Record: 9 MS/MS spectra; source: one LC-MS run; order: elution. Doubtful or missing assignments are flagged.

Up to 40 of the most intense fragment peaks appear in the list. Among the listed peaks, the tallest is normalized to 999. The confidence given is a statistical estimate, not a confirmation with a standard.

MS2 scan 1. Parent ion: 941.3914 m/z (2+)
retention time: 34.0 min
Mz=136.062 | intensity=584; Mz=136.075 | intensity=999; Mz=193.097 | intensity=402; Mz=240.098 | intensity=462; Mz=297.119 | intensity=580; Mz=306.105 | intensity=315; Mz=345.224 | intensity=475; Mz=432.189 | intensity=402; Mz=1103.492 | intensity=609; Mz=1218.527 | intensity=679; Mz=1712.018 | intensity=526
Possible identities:
#1 EQGYGEDNEEQEEGLR | 60%
Neutral mass: 1880.768 Da
Fragment annotation: Y immonium (136.075), y(10) (1218.527), y(9) (1103.492), b(3)-H2O (297.119), y(3) (345.224), b(2)-H2O (240.098)

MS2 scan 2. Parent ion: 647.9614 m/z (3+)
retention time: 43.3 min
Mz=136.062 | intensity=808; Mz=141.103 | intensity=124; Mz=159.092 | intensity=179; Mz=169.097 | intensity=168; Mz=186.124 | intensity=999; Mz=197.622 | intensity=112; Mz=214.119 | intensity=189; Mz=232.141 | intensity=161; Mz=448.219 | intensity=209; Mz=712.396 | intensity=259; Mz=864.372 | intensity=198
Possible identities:
#1 NVLGWQDAGHAETDSEGR | 60%
Neutral mass: 1940.862 Da
Fragment annotation: a(2) (186.124), y(4) (448.219), y(8) (864.372), b(2) (214.119), W immonium (159.092), y(2) (232.141)

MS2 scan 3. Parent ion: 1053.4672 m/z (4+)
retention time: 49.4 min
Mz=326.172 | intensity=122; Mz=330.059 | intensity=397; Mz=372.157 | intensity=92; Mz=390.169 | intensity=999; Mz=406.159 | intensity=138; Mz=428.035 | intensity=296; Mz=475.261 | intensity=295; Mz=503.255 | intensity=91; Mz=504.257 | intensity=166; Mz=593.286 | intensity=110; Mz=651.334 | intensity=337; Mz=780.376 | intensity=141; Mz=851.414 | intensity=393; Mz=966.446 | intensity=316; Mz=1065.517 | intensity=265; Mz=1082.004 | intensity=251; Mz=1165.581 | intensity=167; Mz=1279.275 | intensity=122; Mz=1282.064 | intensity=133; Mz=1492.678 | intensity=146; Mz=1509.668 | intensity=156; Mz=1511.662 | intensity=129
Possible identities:
#1 LM(ox)EIAQQQHAQQQAGSADAQAS(ph)NAKDDDVVDAEFEEVK | 45%
#2 LM(ox)EIAQQQHAQQQAGS(ph)ADAQASNAKDDDVVDAEFEEVK | 45%
Localization is not certain.
From protein: Chaperone protein DnaK (dnaK, A6T4F4)
Neutral mass: 4209.840 Da
Fragment annotation (best match): b(3) (390.169), y(7) (851.414), y(5) (651.334), y(8) (966.446), a(4) (475.261), y(9) (1065.517), y(13) (1509.668), y(6) (780.376), int(EFE) (406.159), y(25)-H3PO4++ (1282.064), y(5)++ (326.172), b(3)-H2O (372.157), b(4) (503.255)

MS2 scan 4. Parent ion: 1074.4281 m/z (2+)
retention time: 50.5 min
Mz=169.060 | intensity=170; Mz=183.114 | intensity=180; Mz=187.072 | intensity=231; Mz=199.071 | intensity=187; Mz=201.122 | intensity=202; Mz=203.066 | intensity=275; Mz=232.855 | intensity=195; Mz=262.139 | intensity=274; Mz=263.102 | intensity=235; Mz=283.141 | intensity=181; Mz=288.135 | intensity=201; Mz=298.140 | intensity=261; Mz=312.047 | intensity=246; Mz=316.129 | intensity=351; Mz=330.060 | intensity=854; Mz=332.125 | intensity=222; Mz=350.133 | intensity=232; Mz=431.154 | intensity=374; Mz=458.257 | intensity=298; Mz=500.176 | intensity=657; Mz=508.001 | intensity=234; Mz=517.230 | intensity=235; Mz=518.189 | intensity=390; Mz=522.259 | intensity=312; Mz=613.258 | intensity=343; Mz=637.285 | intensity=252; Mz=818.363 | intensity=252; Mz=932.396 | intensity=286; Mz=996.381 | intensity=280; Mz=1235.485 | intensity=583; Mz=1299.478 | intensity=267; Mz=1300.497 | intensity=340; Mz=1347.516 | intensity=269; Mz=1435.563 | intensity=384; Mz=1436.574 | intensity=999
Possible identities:
#1 EGFDSLAESSEDEDDM(ox)LDK | 90%
From protein: 2Fe-2S ferredoxin (fdx, A0A2X1SLU2)
Neutral mass: 2146.842 Da
Fragment annotation: y(11)-CH4SO (1235.485), b(5)-H2O (518.189), y(13)-CH4SO (1435.563), b(4)-H2O (431.154), b(3)-H2O (316.129), y(4) (522.259), y(4)-CH4SO (458.257), y(8) (996.381), y(2) (262.139), y(11) (1299.478), y(5) (637.285), int(FDS) (350.133), b(2) (187.072), int(FDS-H2O) (332.125), b(2)-H2O (169.060)

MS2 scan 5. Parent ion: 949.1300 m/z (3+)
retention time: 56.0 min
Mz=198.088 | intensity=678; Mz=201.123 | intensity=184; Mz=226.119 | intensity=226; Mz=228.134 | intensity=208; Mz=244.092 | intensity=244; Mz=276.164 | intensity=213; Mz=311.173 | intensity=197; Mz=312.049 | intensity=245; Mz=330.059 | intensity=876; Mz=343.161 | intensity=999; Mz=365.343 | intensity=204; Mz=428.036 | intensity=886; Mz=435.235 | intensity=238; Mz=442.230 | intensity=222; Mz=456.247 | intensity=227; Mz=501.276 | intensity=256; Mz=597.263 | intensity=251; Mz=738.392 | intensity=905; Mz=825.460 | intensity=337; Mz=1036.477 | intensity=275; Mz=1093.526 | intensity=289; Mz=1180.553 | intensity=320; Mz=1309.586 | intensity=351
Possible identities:
#1 VQDVIPQANANWTVESGSPATSSAPYR | 90%
Neutral mass: 2844.368 Da
Fragment annotation: b(3) (343.161), y(12) (1180.553), y(11) (1093.526), y(3) (435.235), int(QDVI) (456.247), b(4) (442.230), b(2) (228.134)

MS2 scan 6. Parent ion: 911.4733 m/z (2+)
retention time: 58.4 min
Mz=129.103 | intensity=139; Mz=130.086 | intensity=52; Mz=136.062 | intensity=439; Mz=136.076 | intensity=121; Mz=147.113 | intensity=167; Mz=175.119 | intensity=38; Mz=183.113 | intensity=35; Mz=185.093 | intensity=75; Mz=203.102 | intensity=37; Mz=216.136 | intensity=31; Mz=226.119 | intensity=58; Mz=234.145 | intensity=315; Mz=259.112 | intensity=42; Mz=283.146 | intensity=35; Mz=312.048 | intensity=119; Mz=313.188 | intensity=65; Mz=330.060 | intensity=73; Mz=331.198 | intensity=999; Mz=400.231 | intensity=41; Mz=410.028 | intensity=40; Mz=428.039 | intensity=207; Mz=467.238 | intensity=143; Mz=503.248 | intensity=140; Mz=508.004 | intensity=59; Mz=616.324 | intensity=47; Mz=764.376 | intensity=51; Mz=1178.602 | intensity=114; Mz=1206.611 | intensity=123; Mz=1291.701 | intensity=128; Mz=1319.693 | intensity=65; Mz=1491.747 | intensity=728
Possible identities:
#1 YFRPAEVETLLGDPSK | 90%
From protein: GDP-mannose 4,6-dehydratase (gmd, Q5KQY5)
Neutral mass: 1820.932 Da
Fragment annotation: y(3) (331.198), b(13) (1491.747), y(2) (234.145), y(1) (147.113), b(3) (467.238), y(5) (503.248), y(1)-H2O (129.103), a(11) (1291.701), b(10) (1206.611), Y immonium (136.076), int(PS) (185.093), b(11) (1319.693), y(3)-H2O (313.188), y(1)-NH3 (130.086), b(6) (764.376), y(6) (616.324), a(2) (283.146), y(2)-H2O (216.136)

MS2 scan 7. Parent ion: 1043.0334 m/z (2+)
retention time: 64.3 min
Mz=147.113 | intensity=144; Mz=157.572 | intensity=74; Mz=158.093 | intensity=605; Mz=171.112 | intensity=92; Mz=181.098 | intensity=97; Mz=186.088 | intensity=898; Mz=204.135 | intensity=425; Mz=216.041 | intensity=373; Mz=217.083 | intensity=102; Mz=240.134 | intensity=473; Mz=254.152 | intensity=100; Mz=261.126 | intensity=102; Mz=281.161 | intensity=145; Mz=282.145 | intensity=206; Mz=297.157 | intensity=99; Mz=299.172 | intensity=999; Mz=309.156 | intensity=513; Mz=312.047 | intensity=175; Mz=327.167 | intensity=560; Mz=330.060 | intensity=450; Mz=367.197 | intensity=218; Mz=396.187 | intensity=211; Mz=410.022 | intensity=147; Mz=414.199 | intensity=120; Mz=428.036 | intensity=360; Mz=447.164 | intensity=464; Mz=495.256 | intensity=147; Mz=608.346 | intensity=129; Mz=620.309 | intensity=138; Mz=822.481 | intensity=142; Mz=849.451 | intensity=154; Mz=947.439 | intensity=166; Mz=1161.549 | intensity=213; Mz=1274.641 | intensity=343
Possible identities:
#1 NAIPTQSVLTITS(ph)NVVYGK | 50%
#2 NAIPTQSVLTIT(ph)SNVVYGK | 35%
Localization is not certain.
Neutral mass: 2084.052 Da
Fragment annotation (best match): b(3) (299.172), b(2) (186.088), a(2) (158.093), int(PTQ) (327.167), int(PTQ-H2O) (309.156), y(2) (204.135), y(11) (1274.641), y(3) (367.197), y(10) (1161.549), b(3)-NH3 (282.145), y(8)-H3PO4 (849.451), b(3)-H2O (281.161), y(1) (147.113), int(PTQS) (414.199)

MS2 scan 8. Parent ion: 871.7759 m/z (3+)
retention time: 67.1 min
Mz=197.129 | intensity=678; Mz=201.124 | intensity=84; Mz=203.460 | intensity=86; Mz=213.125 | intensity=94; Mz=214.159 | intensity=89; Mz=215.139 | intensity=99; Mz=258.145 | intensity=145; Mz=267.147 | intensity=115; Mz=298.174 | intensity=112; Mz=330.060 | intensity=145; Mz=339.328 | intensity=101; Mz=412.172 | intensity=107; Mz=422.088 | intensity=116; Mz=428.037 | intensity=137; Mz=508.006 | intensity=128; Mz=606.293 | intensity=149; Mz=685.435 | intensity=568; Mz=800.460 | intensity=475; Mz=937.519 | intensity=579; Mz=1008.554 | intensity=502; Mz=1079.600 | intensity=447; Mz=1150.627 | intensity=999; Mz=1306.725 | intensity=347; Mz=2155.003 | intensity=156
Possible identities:
#1 GVTPVFFDSQNDGVAAAHDAVNLLR | 90%
Neutral mass: 2612.306 Da
Fragment annotation: y(11) (1150.627), int(PV) (197.129), y(8) (937.519), y(6) (685.435), y(9) (1008.554), y(7) (800.460), y(10) (1079.600), y(13) (1306.725), int(PVFFD) (606.293), b(3) (258.145), int(VTP) (298.174), int(VT) (201.124)

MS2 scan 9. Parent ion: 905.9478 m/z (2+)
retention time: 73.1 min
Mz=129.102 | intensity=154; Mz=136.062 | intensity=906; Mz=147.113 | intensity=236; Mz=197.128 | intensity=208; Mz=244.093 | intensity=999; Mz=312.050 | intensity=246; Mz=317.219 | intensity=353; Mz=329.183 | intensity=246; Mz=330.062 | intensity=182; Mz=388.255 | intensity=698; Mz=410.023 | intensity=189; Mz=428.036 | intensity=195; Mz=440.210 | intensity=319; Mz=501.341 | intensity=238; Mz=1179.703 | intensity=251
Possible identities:
#1 AGDLTQS(ph)EIESVIAAVK | 30%
#2 AGDLTQSEIES(ph)VIAAVK | 30%
#3 AGDLT(ph)QSEIESVIAAVK | 30%
Localization is not certain.
Neutral mass: 1809.881 Da
Fragment annotation (best match): b(3) (244.093), y(4) (388.255), y(3) (317.219), b(5)-H2O (440.210), y(5) (501.341), y(1) (147.113), y(1)-H2O (129.102)

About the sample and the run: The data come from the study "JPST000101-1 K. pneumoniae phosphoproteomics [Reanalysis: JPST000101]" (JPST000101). Sample origin: Klebsiella pneumoniae. Sample conditions: extract: phosphopeptide enrichment. The sample was digested using trypsin. The experiment used TripleTOF 5600 as its mass spectrometer.